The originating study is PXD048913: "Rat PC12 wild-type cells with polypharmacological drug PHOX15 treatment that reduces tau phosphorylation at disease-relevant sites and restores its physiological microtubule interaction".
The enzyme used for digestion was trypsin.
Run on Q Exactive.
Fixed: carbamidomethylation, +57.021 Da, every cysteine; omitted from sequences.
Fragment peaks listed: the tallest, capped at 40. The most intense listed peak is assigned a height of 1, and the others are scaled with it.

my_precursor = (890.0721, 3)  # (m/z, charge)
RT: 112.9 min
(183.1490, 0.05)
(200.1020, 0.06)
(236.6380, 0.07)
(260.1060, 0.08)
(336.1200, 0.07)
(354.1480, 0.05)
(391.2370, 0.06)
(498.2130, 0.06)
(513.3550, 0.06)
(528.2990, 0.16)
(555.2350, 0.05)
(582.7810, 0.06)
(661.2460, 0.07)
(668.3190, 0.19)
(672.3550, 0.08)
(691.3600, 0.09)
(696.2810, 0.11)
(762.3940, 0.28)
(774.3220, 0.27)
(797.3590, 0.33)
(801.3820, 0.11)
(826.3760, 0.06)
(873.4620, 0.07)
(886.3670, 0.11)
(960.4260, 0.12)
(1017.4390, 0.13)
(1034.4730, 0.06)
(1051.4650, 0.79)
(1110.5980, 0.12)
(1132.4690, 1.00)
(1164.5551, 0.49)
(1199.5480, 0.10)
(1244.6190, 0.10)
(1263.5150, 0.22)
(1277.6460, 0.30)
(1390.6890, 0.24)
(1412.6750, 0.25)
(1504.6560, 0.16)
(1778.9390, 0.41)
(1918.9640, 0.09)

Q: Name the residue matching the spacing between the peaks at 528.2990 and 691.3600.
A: They sit 163.0610 apart, and that matches tyrosine (Y) (residue mass 163.0633).

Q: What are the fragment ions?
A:
  391.24 y3 +LMK
  528.30 y4 +H
  691.36 y5 +Y
  762.39 y6 +A
  1051.47 y8 +CE
  1164.56 y9 +I
  582.78 y9^2+
  1277.65 y10 +L
  498.21 b4
  555.24 b5 +G
  668.32 b6 +I
  797.36 b7 +E
  960.43 b8 +Y
  1017.44 b9 +G
  1132.47 b10 +D
  1263.52 b11 +M
  1504.66 b13 +QL
  260.11 int(MQ)
  336.12 int(YGD)

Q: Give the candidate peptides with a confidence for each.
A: M(ox)VHNGIEYGDMQLICEAYHLMK - firm, 98%

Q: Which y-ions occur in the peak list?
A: y3, y4, y5, y6, y8, y9 and y10.

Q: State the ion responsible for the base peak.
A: The ion b10 gives the peak at m/z 1132.4690; it corresponds to the first 10 residues (MVHNGIEYGD), charge 1+.

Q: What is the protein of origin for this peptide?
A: 6-phosphogluconate dehydrogenase, decarboxylating (Pgd, P85968), residues 185 to 206 (other genes whose proteins hold it: 1).